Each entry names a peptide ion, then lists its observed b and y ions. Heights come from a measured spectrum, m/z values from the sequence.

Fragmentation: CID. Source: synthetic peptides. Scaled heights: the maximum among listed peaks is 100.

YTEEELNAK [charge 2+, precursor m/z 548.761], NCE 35
1. 218.150;7 = y2+
2. 265.118;33 = b2+
3. 332.193;12 = y3+
4. 394.161;4 = b3+
5. 416.706;2 = y7++
6. 445.277;13 = y4+
7. 467.230;8 = y8++
8. 523.203;7 = b4+
9. 574.320;16 = y5+
10. 652.246;5 = b5+
11. 703.362;29 = y6+
12. 765.330;4 = b6+
13. 832.405;100 = y7+
14. 879.373;4 = b7+
15. 933.452;15 = y8+
16. 950.410;4 = b8+

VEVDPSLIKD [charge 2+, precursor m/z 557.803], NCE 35
1. 229.118;53 = b2+
2. 262.140;33 = y2+
3. 328.187;9 = b3+
4. 336.700;2 = y6++
5. 375.224;8 = y3+
6. 443.214;25 = b4+
7. 488.308;2 = y4+
8. 491.284;2 = b9++
9. 508.269;3 = y9++
10. 540.266;11 = b5+
11. 575.340;1 = y5+
12. 627.298;1 = b6+
13. 672.393;48 = y6+
14. 740.383;8 = b7+
15. 787.420;35 = y7+
16. 853.467;52 = b8+
17. 886.488;100 = y8+
18. 1015.531;5 = y9+

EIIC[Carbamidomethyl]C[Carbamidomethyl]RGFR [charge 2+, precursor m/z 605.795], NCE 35
1. 175.119;4 = y1+
2. 243.134;9 = b2+
3. 322.187;4 = y2+
4. 348.174;4 = y5++
5. 356.218;2 = b3+
6. 379.209;16 = y3+
7. 416.694;1 = b6++
8. 428.189;4 = y6++
9. 445.205;2 = b7++
10. 484.731;12 = y7++
11. 516.249;4 = b4+
12. 518.739;8 = b8++
13. 535.310;5 = y4+
14. 541.273;100 = y8++
15. 695.341;4 = y5+
16. 832.380;8 = b6+
17. 855.371;4 = y6+
18. 889.402;3 = b7+
19. 968.455;2 = y7+
20. 1036.470;20 = b8+

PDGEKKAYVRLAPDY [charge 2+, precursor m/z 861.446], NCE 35
1. 270.108;2 = b3+
2. 297.108;2 = y2+
3. 394.161;14 = y3+
4. 399.151;8 = b4+
5. 465.198;3 = y4+
6. 527.246;8 = b5+
7. 572.809;1 = b10++
8. 598.327;2 = y10++
9. 629.351;2 = b11++
10. 655.341;11 = b6+
11. 662.375;8 = y11++
12. 664.870;29 = b12++
13. 713.396;5 = b13++
14. 726.378;5 = b7+
15. 726.896;2 = y12++
16. 734.383;10 = y6+
17. 755.407;80 = y13++
18. 770.910;100 = b14++
19. 812.920;7 = y14++
20. 833.452;10 = y7+
21. 889.441;3 = b8+
22. 988.510;5 = b9+
23. 996.515;23 = y8+
24. 1067.552;44 = y9+
25. 1144.611;3 = b10+
26. 1195.647;28 = y10+
27. 1257.695;4 = b11+
28. 1323.742;8 = y11+
29. 1328.732;28 = b12+

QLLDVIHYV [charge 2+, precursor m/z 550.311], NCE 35
1. 242.150;15 = b2+
2. 281.150;13 = y2+
3. 315.684;1 = y5++
4. 355.234;10 = b3+
5. 410.240;4 = b7++
6. 418.208;63 = y3+
7. 429.740;16 = y7++
8. 470.261;5 = b4+
9. 486.282;5 = y8++
10. 491.771;33 = b8++
11. 531.293;100 = y4+
12. 569.329;7 = b5+
13. 630.361;74 = y5+
14. 682.413;7 = b6+
15. 745.388;48 = y6+
16. 819.472;4 = b7+
17. 858.472;40 = y7+
18. 982.536;1 = b8+

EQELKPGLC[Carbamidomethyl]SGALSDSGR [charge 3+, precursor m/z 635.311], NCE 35
1. 232.140;1 = y2+
2. 258.108;3 = b2+
3. 317.661;8 = y6++
4. 319.172;24 = y3+
5. 353.180;1 = y7++
6. 381.691;3 = y8++
7. 387.151;2 = b3+
8. 425.207;5 = y9++
9. 434.199;33 = y4+
10. 500.235;5 = b4+
11. 505.222;15 = y10++
12. 521.231;100 = y5+
13. 528.263;3 = b9++
14. 561.764;7 = y11++
15. 571.779;3 = b10++
16. 590.275;5 = y12++
17. 600.290;6 = b11++
18. 628.330;11 = b5+
19. 638.801;1 = y13++
20. 692.350;3 = b13++
21. 702.849;64 = y14++
22. 705.353;14 = y7+
23. 735.867;5 = b14++
24. 759.391;22 = y15++
25. 762.374;20 = y8+
26. 782.404;4 = b7+
27. 793.380;3 = b15++
28. 823.912;44 = y16++
29. 849.406;24 = y9+
30. 895.488;4 = b8+
31. 1009.437;7 = y10+
32. 1122.521;3 = y11+
33. 1142.551;2 = b10+
34. 1179.542;1 = y12+

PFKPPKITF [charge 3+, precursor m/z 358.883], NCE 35
1. 166.086;62 = y1+
2. 187.115;1 = b3++
3. 235.642;3 = b4++
4. 245.128;20 = b2+
5. 267.134;9 = y2+
6. 284.168;1 = b5++
7. 348.216;10 = b6++
8. 351.713;19 = y6++
9. 373.223;7 = b3+
10. 404.758;22 = b7++
11. 415.760;12 = y7++
12. 455.281;100 = b8++
13. 489.295;22 = y8++
14. 508.313;3 = y4+
15. 605.366;6 = y5+
16. 695.424;1 = b6+
17. 702.419;23 = y6+